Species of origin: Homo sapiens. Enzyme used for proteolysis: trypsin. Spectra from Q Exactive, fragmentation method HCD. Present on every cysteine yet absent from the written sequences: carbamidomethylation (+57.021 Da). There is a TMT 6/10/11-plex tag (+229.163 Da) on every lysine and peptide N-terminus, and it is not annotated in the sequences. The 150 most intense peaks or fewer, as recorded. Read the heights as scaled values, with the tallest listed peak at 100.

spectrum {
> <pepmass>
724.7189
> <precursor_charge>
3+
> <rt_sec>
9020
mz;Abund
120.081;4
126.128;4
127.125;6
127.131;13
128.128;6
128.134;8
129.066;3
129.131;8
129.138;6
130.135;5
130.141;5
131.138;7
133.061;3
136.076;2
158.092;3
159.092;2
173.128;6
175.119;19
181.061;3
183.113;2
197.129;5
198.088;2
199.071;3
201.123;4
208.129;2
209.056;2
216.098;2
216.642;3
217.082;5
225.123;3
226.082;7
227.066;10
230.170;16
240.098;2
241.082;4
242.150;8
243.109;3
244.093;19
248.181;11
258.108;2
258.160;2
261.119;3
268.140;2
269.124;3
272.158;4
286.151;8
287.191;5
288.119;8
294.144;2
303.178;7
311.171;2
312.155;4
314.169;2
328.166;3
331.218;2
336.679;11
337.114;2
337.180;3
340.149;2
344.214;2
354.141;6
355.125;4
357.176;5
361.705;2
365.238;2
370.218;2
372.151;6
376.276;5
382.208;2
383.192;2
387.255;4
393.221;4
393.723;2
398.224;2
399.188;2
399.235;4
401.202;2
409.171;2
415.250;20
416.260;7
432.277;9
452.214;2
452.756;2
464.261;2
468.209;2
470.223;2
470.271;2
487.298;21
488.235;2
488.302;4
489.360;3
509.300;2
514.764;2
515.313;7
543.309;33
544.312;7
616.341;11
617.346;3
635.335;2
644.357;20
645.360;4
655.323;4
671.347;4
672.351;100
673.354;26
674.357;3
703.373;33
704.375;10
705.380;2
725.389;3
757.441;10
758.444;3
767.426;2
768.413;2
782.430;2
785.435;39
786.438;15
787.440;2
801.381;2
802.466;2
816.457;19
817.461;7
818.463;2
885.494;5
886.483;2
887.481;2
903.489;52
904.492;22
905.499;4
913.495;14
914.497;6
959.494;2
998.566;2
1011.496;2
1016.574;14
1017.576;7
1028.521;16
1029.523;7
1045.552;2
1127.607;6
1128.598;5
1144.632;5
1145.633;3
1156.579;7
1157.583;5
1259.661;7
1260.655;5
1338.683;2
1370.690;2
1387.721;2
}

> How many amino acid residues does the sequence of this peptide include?
Residue count: 17.

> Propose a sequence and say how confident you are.
GQQEIQDQLSLSEALQR (secure, 99%)

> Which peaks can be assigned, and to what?
126.128 reporter, 127.125 reporter, 127.131 reporter, 128.128 reporter, 128.134 reporter, 129.131 reporter, 129.138 reporter, 130.135 reporter, 130.141 reporter, 131.138 reporter, 158.092 y1-NH3, 173.128 internal LS-CO, 175.119 y1, 183.113 internal LS-H2O, 199.071 internal SE-H2O, 201.123 internal LS, 216.098 internal QD-CO, 217.082 internal SE, 230.170 whole tag, 240.098 internal QE-H2O, 242.150 internal IQ, 244.093 internal QD, 258.108 internal QE, 286.151 y2-NH3, 287.191 b1, 288.119 internal SEA, 303.178 y2, 314.169 internal EAL, 357.176 internal IQD, 372.151 internal QDQ, 387.255 a2, 398.224 b2-NH3, 399.235 y3-NH3, 401.202 internal LSEA, 415.250 b2, 416.260 y3, 470.271 y4-NH3, 487.298 y4, 488.302 y4 M+1, 515.313 a3, 543.309 b3, 544.312 b3 M+1, 616.341 y5, 617.346 y5 M+1, 644.357 a4, 645.360 a4 M+1, 655.323 b4-NH3, 672.351 b4, 673.354 b4 M+1, 674.357 b4 M+2, 703.373 y6, 704.375 y6 M+1, 705.380 y6 M+2, 757.441 a5, 758.444 a5 M+1, 767.426 b5-H2O, 768.413 b5-NH3, 785.435 b5, 786.438 b5 M+1, 787.440 b5 M+2, 816.457 y7, 817.461 y7 M+1, 818.463 y7 M+2, 885.494 a6, 903.489 y8, 904.492 y8 M+1, 905.499 y8 M+2, 913.495 b6, 914.497 b6 M+1, 998.566 y9-H2O, 1011.496 b7-NH3, 1016.574 y9, 1017.576 y9 M+1, 1028.521 b7, 1029.523 b7 M+1, 1127.607 y10-NH3, 1144.632 y10, 1145.633 y10 M+1, 1156.579 b8, 1157.583 b8 M+1, 1259.661 y11, 1260.655 y11 M+1, 1338.683 b10-H2O, 1370.690 y12-NH3, 1387.721 y12

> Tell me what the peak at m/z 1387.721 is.
m/z 1387.721, ion y12, the last 12 residues (QDQLSLSEALQR), charge 1+.

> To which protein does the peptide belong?
Interferon-induced GTP-binding protein Mx1 (MX1, P20591), residues 282 to 298.

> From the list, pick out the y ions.
y1, y2, y3, y4, y5, y6, y7, y8, y9, y10, y11 and y12.

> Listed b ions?
b1, b2, b3, b4, b5, b6, b7 and b8.